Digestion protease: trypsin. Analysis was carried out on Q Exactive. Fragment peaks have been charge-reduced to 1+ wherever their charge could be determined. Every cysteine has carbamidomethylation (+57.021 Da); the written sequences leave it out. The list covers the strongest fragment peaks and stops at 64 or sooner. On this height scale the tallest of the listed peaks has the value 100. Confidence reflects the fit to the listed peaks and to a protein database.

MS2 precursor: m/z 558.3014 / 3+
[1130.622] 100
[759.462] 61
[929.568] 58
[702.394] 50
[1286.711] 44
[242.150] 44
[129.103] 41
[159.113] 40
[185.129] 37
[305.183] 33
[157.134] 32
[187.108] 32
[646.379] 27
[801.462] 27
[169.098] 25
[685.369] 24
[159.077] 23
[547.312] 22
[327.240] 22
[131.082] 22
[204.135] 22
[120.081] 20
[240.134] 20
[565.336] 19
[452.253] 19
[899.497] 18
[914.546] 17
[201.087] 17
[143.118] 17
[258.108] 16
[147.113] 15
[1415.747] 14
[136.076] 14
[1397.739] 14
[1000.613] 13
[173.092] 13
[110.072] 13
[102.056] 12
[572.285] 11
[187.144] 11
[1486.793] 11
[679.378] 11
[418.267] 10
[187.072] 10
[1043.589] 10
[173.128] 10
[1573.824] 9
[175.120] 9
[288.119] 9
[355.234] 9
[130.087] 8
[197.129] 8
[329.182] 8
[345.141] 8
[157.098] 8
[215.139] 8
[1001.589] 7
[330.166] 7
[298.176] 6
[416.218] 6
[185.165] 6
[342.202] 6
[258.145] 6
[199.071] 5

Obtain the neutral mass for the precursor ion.
Neutral mass = 3 × (m/z − 1.00728) = 1671.882 Da.

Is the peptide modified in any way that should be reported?
No, there is none to report.

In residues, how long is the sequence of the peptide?
Residue count: 16.

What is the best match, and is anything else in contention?
VSAEGVSELVHLFTGK (99%)

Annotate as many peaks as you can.
| m/z | ion |
|---|---|
| 102.056 | immonium E |
| 110.072 | immonium H |
| 120.081 | immonium F |
| 129.103 | y1-18 |
| 130.087 | y1-17 |
| 131.082 | internal-SA-28 |
| 147.113 | y1 |
| 157.098 | internal-GV |
| 159.077 | internal-SA |
| 159.113 | a2 |
| 169.098 | b2-18 |
| 173.092 | internal-AE-28 |
| 187.072 | internal-EG |
| 187.108 | b2 |
| 201.087 | internal-AE |
| 204.135 | y2 |
| 240.134 | b3-18 |
| 258.108 | internal-AEG |
| 258.145 | b3 |
| 288.119 | internal-SAE |
| 305.183 | y3 |
| 330.166 | internal-SEL |
| 342.202 | internal-ELV |
| 345.141 | internal-SAEG |
| 452.253 | y4 |
| 565.336 | y5 |
| 685.369 | y6-17 |
| 702.394 | y6 |
| 801.462 | y7 |
| 914.546 | y8 |
| 1043.589 | y9 |
| 1130.622 | y10 |
| 1286.711 | y12 |
| 1397.739 | y13-18 |
| 1415.747 | y13 |
| 1486.793 | y14 |
| 1573.824 | y15 |

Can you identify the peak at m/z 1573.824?
You are looking at y15 at m/z 1573.824, which corresponds to the last 15 residues (SAEGVSELVHLFTGK), charge 1+.